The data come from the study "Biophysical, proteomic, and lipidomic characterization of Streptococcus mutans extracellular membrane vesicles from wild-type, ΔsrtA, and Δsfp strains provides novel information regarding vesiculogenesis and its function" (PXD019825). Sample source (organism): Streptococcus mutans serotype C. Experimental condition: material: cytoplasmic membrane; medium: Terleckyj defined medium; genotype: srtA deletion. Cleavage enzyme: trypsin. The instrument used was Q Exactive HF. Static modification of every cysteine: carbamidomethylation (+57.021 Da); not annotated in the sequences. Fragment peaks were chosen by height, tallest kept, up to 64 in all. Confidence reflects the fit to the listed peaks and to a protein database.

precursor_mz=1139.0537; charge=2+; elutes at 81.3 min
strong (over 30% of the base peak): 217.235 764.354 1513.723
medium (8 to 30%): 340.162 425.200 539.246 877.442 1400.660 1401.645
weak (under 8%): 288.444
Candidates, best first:
1) KGTGPGAEMTGWLNLPQNYDK: 60%
2) none of these: 40%
Precursor neutral mass: 2276.093 Da
Peaks accounted for: int(PQN) at 340.16; y_3 at 425.20; y_4 at 539.25; y_6 at 764.35; y_7 at 877.44; b_14 at 1400.66; b_15 at 1513.72